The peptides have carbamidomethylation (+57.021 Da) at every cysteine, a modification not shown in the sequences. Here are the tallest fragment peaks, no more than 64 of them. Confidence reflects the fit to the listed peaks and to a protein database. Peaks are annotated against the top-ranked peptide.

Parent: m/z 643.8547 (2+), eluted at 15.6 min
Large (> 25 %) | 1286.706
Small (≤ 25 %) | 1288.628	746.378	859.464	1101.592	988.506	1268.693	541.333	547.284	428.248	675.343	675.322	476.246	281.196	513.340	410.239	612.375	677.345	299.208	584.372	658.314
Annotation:
476.246: y6+
547.284: y7+ +A
675.343: y8+ +Q
746.378: y9+ +A
859.464: y10+ +I
988.506: y11+ +E
1101.592: y12+ +L
299.208: b3+ +GKL
428.248: b4+ +E
541.333: b5+ +I
612.375: b6+ +A
658.314: y8-NH3+
281.196: b3-H2O+
410.239: b4-H2O+
513.340: a5+
1286.706: precursor+
Sequences that fit: {"GKLEIAQAGSGGAK": "99%"}
Monoisotopic mass: 1285.6990 Da
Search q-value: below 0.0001
Organism: Caulobacter vibrioides
Neutral mass: 1285.695 Da

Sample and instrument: Sample: Caulobacter vibrioides NA1000. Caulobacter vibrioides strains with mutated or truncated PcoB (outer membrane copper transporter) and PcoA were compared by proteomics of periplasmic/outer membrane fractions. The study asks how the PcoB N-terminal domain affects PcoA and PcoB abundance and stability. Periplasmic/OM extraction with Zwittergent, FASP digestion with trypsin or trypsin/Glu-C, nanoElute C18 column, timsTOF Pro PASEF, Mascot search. Recorded for this sample: strain: NA1000; medium: PYE. Proteolytic enzyme: trypsin. The experiment used timsTOF Pro as its mass spectrometer.